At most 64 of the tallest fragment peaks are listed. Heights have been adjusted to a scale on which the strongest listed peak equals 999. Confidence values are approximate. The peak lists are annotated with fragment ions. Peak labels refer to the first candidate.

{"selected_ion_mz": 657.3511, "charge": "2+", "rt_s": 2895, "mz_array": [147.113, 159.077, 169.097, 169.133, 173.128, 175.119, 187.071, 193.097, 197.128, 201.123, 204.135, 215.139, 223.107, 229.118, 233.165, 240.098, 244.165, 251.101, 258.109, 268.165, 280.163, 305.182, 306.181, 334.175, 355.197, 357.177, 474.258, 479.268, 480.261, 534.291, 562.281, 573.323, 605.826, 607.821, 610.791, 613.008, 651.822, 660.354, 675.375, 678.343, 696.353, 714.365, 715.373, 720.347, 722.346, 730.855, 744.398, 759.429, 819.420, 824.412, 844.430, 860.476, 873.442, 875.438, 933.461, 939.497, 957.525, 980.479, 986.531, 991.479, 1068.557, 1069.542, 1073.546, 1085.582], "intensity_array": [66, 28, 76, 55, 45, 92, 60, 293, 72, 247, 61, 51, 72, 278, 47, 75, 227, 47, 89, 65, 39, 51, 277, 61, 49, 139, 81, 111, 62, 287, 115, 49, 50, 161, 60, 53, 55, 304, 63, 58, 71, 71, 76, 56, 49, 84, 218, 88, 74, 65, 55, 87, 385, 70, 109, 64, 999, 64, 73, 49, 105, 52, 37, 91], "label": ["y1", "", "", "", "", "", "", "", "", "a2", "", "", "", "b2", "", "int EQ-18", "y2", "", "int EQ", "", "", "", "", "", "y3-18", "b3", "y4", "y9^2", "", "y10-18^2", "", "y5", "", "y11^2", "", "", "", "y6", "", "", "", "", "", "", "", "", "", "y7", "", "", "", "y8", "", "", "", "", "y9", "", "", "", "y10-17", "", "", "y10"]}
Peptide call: VEQPTVSVTEPK
Match confidence: almost certain
PTMs: none | Calculated mass: 1312.6874 Da | Error: +0.2 ppm | Source protein: DNA polymerase delta subunit 3 (POLD3, Q15054) | Taxon: Homo sapiens | Measured neutral mass: 1312.688 Da | Residues the ladder does not order: T9-E10

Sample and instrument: The sample is from Homo sapiens. Conditions of this sample: strain: NB4; material: cells; medium: RPMI-1640; method: label-free nanoLC-MS/MS, Q Exactive, Top10 HCD. Precursor fragmentation: HCD.